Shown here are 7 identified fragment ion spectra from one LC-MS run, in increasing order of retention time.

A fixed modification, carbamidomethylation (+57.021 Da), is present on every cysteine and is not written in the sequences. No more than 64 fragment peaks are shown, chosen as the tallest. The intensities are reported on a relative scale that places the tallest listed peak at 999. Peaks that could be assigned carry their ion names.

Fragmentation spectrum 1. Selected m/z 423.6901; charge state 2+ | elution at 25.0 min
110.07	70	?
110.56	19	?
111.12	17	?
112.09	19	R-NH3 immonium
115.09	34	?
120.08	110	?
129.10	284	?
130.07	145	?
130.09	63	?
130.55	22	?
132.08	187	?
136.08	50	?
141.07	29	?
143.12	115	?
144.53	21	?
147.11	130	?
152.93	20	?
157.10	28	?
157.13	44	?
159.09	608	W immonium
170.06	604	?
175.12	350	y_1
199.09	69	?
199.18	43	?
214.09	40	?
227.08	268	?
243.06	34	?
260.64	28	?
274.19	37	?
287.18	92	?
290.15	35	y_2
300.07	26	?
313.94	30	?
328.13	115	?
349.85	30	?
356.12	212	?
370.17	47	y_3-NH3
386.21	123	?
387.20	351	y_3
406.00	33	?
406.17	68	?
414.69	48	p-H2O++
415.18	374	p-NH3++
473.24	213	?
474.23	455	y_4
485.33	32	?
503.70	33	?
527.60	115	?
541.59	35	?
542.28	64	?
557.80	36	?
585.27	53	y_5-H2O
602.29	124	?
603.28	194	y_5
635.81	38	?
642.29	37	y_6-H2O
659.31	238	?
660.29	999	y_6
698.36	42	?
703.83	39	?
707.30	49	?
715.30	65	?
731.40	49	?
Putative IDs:
- WGESPN(deam)R: 0.99
Precursor mass error: -1.3 ppm
Source protein: Oncostatin-M (OSM, P13725)
Protein's organism: Homo sapiens

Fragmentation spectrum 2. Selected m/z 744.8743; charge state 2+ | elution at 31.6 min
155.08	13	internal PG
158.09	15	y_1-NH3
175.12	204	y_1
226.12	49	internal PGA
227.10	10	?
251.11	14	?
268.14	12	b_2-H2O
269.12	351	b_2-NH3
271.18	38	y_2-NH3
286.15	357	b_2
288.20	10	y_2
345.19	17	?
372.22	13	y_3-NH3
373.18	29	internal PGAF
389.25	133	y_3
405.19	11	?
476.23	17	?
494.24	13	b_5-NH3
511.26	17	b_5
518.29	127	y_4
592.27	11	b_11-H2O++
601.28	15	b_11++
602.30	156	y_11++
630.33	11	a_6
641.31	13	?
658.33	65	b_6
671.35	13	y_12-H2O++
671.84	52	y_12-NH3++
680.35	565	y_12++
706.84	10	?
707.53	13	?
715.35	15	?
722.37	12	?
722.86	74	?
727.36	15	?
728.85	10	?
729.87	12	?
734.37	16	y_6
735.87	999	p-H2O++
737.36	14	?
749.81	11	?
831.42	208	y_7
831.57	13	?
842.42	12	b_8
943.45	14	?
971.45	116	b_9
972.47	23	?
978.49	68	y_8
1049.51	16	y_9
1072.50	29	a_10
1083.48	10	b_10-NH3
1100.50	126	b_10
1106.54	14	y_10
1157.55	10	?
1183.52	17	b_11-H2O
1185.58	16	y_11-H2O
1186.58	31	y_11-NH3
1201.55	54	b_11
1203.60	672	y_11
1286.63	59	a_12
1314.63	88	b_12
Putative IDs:
- ERPGAFPSEETLR: 0.99
Precursor mass error: -1.9 ppm
Source protein: Oncostatin-M (OSM, P13725)
Protein's organism: Homo sapiens

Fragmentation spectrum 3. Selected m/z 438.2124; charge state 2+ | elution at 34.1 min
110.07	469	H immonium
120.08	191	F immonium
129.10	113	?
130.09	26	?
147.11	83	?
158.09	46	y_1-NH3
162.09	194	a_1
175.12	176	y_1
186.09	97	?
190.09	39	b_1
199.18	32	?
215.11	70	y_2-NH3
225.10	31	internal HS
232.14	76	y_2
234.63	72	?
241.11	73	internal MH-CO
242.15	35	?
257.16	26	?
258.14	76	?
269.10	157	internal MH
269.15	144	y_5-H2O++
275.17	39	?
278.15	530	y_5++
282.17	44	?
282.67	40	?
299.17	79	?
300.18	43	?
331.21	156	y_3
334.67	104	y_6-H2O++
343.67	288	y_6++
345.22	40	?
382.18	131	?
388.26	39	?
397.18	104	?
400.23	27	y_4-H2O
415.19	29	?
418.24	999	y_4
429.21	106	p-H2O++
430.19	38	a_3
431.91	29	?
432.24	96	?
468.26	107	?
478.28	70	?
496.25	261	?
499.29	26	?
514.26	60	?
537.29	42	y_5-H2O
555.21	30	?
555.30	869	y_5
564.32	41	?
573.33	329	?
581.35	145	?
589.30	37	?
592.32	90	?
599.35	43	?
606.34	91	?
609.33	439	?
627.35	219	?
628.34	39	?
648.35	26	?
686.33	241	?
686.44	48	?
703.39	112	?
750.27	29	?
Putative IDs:
- (ac)-FMHSVGR: 0.99
Precursor mass error: -2.0 ppm
Source protein: Oncostatin-M (OSM, P13725)
Protein's organism: Homo sapiens

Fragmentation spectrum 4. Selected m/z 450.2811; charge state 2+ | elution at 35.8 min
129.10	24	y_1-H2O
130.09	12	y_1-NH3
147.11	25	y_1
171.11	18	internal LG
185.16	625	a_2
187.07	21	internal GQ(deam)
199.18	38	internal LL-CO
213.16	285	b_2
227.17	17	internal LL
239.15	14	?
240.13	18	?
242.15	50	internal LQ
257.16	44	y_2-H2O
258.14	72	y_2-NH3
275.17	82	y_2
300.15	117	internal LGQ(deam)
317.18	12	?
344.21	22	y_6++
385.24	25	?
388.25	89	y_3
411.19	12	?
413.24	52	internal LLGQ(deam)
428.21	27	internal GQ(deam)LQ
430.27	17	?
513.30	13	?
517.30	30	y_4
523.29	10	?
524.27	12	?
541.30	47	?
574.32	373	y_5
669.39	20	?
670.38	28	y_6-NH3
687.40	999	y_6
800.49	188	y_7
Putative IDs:
- VLLGQ(deam)LQK: 0.99
Precursor mass error: -1.2 ppm
Source protein: Oncostatin-M (OSM, P13725)
Protein's organism: Homo sapiens

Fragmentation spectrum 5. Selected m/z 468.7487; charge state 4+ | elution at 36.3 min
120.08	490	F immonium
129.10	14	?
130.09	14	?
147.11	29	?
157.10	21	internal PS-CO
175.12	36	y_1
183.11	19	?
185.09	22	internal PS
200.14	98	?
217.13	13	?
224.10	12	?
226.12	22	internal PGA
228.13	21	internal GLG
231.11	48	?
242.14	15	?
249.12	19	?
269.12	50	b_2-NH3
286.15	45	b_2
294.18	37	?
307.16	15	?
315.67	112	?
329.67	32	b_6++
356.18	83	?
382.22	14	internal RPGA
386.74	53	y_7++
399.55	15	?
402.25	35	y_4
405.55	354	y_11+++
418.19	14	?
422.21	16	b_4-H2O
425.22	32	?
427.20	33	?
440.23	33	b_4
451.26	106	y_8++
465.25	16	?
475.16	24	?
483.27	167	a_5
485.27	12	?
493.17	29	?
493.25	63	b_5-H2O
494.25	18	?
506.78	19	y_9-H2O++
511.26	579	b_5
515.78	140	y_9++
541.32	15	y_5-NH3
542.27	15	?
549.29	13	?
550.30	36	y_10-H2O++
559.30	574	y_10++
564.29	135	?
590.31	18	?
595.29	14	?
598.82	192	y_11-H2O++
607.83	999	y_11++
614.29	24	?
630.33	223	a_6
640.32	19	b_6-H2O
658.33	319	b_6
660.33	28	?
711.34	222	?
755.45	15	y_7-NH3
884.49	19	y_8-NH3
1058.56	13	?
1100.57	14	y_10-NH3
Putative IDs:
- ERPGAFPSEETLRGLGR: 0.99
Precursor mass error: +0.4 ppm
Source protein: Oncostatin-M (OSM, P13725)
Protein's organism: Homo sapiens

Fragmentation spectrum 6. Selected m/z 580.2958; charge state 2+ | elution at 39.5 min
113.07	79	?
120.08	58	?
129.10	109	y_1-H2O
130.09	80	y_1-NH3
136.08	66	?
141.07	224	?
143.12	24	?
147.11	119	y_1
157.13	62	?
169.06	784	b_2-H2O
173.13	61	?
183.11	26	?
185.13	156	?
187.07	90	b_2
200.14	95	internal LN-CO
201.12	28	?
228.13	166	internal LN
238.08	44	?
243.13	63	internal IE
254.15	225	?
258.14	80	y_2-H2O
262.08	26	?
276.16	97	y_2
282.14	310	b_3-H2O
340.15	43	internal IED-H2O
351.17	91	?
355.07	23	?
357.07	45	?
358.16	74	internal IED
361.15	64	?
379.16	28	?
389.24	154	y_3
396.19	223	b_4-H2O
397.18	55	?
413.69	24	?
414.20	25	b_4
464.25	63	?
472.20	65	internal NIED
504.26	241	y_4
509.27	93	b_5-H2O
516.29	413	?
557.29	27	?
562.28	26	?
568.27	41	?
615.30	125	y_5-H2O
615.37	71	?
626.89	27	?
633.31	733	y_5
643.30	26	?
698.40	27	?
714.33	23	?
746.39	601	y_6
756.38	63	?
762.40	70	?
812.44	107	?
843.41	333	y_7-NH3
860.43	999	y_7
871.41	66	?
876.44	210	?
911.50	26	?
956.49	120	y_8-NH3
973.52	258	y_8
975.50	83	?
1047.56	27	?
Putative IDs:
- (ac)-SGLNIEDLEK: 0.99
Precursor mass error: +0.2 ppm
Source protein: Oncostatin-M (OSM, P13725)
Protein's organism: Homo sapiens

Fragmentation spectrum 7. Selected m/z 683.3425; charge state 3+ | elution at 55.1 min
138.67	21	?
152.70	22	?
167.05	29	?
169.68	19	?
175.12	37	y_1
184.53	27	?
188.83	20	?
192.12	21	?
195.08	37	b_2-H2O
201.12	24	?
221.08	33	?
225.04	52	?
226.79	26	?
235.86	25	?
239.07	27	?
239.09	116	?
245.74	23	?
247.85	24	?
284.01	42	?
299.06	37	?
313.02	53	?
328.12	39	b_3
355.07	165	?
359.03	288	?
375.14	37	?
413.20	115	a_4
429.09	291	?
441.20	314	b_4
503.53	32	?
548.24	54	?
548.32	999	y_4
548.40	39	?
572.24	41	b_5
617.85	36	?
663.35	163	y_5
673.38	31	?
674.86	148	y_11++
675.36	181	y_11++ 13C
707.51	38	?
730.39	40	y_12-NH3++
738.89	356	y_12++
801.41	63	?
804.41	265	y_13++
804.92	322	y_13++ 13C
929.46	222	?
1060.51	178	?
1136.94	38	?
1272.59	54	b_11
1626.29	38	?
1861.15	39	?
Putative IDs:
- (pyro)-QTDLMQDTSRLLDPYIR: 0.99
Precursor mass error: +0.6 ppm
Source protein: Oncostatin-M (OSM, P13725)
Protein's organism: Homo sapiens

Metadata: In terms of species, the sample is from Homo sapiens. Digestion: trypsin. How were the ions fragmented? By HCD.